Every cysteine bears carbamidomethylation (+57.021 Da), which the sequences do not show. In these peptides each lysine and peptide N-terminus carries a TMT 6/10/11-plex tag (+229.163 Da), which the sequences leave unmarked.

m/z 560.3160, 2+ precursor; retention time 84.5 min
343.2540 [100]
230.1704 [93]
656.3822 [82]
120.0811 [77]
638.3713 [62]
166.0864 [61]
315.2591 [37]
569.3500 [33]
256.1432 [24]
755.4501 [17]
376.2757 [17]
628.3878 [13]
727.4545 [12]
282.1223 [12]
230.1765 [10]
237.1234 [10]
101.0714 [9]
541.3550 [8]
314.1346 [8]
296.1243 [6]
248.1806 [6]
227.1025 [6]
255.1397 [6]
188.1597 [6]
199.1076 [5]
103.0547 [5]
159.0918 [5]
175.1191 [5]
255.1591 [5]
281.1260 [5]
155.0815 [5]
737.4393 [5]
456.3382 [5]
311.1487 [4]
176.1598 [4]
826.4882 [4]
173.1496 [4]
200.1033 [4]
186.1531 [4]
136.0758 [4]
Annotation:
166.0864 → y(1)
237.1234 → y(2)
343.2540 → b(1)
569.3500 → b(3)
656.3822 → b(4)
755.4501 → b(5)
826.4882 → b(6)
638.3713 → b(4)-H2O
737.4393 → b(5)-H2O
315.2591 → a(1)
541.3550 → a(3)
628.3878 → a(4)
727.4545 → a(5)
199.1076 → internal PE-CO
200.1033 → internal AGA
227.1025 → internal PE
296.1243 → internal PES-H2O
314.1346 → internal PES
120.0811 → imm F
230.1704 → cleaved tag
Ranked matches:
- LPESVAGAF, very strong
PTMs: only the fixed ones | Monoisotopic mass: 1118.6175 Da | Explained intensity: 81% | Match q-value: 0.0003 | From protein: EG:EG0003.2 protein (Fbgn0014870;psi protein) (Psi, O96828) | Taxon: Drosophila melanogaster | Neutral mass: 1118.617 Da | Specificity: one end was not made by the enzyme

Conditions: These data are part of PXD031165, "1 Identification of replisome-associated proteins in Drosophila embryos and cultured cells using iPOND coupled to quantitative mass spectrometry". The specimen is from Drosophila melanogaster. Recorded for this sample: material: whole embryos; time: 3-5 h after egg laying (post-MZT); extract: iPOND streptavidin pull-down of EdU-labelled nascent chromatin; multiplexed conditions: EdU pulse and thymidine chase replicates. Digestion was done with trypsin. Fragmentation mode: HCD.